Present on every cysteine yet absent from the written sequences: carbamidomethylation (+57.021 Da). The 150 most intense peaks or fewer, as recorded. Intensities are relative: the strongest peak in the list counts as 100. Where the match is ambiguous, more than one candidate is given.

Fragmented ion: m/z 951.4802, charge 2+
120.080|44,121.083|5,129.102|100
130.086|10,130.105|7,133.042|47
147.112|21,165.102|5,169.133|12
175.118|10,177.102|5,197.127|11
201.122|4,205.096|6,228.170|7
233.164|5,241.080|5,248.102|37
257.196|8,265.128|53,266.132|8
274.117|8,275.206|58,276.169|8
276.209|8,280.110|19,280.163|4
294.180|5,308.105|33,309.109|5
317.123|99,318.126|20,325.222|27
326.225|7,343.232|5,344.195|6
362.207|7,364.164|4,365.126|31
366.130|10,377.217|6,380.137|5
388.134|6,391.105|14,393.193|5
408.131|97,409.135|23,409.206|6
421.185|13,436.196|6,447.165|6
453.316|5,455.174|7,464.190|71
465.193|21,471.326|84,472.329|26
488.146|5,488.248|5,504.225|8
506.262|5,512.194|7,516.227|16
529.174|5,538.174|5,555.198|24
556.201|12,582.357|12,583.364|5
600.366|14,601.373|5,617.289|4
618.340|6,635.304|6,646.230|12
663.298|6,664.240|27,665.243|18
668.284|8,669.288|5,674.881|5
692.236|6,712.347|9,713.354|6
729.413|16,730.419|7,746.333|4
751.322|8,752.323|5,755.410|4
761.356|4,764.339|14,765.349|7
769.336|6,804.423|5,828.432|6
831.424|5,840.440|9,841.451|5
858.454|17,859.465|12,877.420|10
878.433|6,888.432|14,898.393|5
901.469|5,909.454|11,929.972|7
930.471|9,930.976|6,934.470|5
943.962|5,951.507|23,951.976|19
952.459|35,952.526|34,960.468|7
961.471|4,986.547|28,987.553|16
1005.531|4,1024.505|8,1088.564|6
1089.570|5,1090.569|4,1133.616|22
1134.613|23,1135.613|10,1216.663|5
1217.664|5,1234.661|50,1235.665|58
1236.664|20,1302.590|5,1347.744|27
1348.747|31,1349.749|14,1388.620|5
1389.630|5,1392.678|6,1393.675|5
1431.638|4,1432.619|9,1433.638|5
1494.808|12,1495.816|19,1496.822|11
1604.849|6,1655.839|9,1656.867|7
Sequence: (carb)-GFCFITFKEEEPVKK
Assignment confidence: confident, 99%
Modified residues: carbamylation on the N-terminus
Chemical formula: C88H132N20O25S
Intensity explained: 54%
Cleavages seen: 12 of 14
Species: Homo sapiens
Residues whose order the peaks leave open: G1-F2, P12-V13
Assigned peaks:
y1-H2O 129.10
b3 408.13
y4 471.33
y2 275.21
y10 iso1 1235.67
y10 1234.66
imm C(cam) 133.04
imm F 120.08
b2 248.10
y11 iso1 1348.75
y8 986.55
y11 1347.74
internal PVK 325.22
y4 iso1 472.33
b4 555.20
b3 iso1 409.14
y9 iso1 1134.61
y9 1133.62
y1 147.11
y10 iso2 1236.66
y12 iso1 1495.82
y7 858.45
internal KEEE 516.23
y6 729.41
y8 iso1 987.55
y11 iso2 1349.75
y5 600.37
internal CFI 421.19
y12 1494.81
y5-H2O 582.36
y7 iso1 859.47
b4 iso1 556.20
y12 iso2 1496.82
y1-NH3 130.09
y9 iso2 1135.61
y7-H2O 840.44
b6-H2O 751.32
y2-H2O 257.20
b5 668.28
y2 iso1 276.21
y1-H2O iso1 130.11
internal FIT 362.21
internal FCF 455.17
internal PVK iso1 326.23
y6 iso1 730.42
internal FIT-H2O 344.20
internal EEE 388.13
b6 769.34
internal TFK 377.22
imm F iso1 121.08
internal TFKE 506.26
y5 iso1 601.37
y5-H2O iso1 583.36
b5 iso1 669.29
y4-H2O 453.32
b6-H2O iso1 752.32
a3 380.14
b7-H2O 898.39

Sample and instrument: The biological material was derived from Homo sapiens. Conditions of this sample: clinical group: histologically normal; time: fetal; material: heart; extract: basic reversed-phase peptide fractionation; method: basic reversed-phase fractionation, LTQ Orbitrap Elite; fraction: 28. Digestion protease: trypsin. Fragmentation: HCD.